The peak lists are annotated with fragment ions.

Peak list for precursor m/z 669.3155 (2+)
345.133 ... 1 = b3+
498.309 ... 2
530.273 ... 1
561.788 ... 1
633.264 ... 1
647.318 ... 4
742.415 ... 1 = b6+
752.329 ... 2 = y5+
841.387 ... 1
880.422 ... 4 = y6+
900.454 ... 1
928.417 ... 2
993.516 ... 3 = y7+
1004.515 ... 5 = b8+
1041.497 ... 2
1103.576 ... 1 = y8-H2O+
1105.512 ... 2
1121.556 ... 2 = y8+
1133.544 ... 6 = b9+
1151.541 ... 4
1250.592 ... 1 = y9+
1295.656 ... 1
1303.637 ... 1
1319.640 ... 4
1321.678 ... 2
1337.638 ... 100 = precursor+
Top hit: SEQLKRFDEW
Confidence in the match: high, 90%
Alternative assignments: none
Formula: C60H88N16O19; Calculated monoisotopic mass: 1336.6412 Da; Mass error: -18.5 ppm; Cleavages seen: 8 of 9; Source protein: mRNA export factor GLE1 (GLE1, Q53GS7); Residues: 166-175; Protein's organism: Homo sapiens; Observed mass: 1336.616 Da; Order not fixed by the main ion series: F7-D8

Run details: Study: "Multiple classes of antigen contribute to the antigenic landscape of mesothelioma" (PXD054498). Species sampled: Homo sapiens. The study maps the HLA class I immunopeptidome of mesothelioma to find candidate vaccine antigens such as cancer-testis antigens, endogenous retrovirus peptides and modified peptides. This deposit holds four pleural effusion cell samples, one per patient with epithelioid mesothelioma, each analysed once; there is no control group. Recorded for this sample: material: pleural effusion cells; clinical group: epithelioid malignant pleural mesothelioma; extract: HLA class I peptides (W6/32 immunoprecipitation). The workflow contained no protease digestion step. Recorded on Bruker Daltonics timsTOF series.